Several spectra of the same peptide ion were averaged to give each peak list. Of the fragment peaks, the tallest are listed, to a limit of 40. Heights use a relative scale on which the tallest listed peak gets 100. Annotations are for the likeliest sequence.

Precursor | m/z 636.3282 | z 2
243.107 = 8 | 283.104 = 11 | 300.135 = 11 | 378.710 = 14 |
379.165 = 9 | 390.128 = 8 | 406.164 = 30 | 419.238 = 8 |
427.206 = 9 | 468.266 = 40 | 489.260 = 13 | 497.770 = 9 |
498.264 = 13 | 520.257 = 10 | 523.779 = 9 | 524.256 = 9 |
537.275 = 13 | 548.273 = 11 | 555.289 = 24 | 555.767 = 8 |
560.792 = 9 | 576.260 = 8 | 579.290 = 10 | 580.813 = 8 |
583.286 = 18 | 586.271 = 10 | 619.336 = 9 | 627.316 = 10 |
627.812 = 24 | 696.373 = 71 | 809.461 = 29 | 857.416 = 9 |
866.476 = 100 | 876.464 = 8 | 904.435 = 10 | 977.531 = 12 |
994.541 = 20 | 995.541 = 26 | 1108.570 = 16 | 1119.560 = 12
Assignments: 468.266 is y4; 583.286 is y5; 696.373 is y6; 809.461 is y7; 866.476 is y8; 994.541 is y9; 497.770 is y9^2; 1108.570 is y10; 406.164 is b3; 576.260 is b5; 977.531 is y9-17; 489.260 is y9-17^2; 548.273 is a5; 627.316 is precursor-18^2; 627.812 is precursor-17^2; 243.107 is internal-NQ
Peptide: YNQGLIDHVGR
Probability correct: 0.99
Modifications: none
Molecular formula: C55H86N18O17
Calculated monoisotopic mass: 1270.6418 Da
Backbone bonds with an ion: 7 of 10

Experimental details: Source species: Zea mays. The spectra were recorded with CID fragmentation.